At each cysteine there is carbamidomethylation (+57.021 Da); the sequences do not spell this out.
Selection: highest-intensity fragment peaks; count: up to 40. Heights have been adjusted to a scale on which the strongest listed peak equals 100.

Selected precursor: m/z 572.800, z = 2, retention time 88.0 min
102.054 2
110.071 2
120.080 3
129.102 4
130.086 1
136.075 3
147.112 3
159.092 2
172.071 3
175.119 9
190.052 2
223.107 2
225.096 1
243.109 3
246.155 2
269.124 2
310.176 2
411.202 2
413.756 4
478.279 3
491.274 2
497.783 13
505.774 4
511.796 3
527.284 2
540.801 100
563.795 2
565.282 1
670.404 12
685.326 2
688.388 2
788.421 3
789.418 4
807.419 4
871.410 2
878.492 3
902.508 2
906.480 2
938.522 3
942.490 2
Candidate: (ac)-M(ox)ERPLWVR
Conf.: 99%
Formula: C51H81N15O13S | Theoretical neutral mass: 1143.5859 Da | Explained intensity: 68% | Backbone bonds with an ion: 6 of 7 | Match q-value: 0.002 | Species: Saccharomyces cerevisiae | Residues the ladder does not order: P4-L5
Fragment matches: 175.119: y1, 670.404: y5, 413.756: y6++, 478.279: y7++, 190.052: b1, 685.326: b5, 871.410: b6, 938.522: y7-NH3, 807.419: b6-CH4SO, 906.480: b7-CH4SO, 540.801: prec-CH4SO++, 563.795: prec-H2O++, 102.054: Imm-E, 159.092: Imm-W

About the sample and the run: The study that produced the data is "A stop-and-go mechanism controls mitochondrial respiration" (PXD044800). Origin (species): Saccharomyces cerevisiae. Experimental condition: material: mitochondria. The digest was prepared with trypsin. Instrument used: Orbitrap Exploris 480.